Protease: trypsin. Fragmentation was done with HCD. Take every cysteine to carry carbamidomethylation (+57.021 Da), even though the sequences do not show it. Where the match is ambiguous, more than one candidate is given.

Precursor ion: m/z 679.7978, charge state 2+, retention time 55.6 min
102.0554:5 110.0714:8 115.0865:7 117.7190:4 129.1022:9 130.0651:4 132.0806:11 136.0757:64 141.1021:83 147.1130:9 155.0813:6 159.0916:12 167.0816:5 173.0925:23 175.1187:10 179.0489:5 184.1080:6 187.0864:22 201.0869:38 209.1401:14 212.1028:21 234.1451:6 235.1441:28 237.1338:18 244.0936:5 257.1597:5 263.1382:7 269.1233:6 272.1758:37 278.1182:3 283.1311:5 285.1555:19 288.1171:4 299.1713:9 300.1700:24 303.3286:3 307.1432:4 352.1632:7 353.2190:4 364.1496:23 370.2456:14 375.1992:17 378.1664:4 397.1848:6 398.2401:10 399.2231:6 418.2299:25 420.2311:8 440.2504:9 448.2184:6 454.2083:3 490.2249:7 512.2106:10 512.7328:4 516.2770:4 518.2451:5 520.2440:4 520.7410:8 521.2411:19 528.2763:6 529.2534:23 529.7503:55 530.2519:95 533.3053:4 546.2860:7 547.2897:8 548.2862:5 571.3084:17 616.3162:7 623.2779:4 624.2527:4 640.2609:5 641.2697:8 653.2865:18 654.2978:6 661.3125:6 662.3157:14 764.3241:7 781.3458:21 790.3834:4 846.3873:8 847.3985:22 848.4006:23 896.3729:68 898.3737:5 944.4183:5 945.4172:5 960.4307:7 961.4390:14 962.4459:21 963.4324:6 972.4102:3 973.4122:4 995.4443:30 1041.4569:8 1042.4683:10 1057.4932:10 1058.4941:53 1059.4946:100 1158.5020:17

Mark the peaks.
  175.1187 y1 +R
  375.1992 y3 +AE
  490.2249 y4 +D
  653.2865 y5 +Y
  781.3458 y6 +Q
  896.3729 y7 +D
  995.4443 y8 +V
  1158.5020 y9 +Y
  201.0869 b2 +AE
  364.1496 b3 +Y
  764.3241 y6-NH3
  173.0925 a2
  378.1664 internal-YVD
  102.0554 E immonium
  136.0757 Y immonium

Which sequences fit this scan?
AEYVDQYDAER [0.99]
Likely co-fragmented peptide: LWPNGQDQPSSK, 2+, precursor 678.83. Ions: y1 147.1130, y2 234.1451, b2 300.1700, y4 418.2299, y5 546.2860, y6 661.3125, y9 960.4307, y10 1057.4932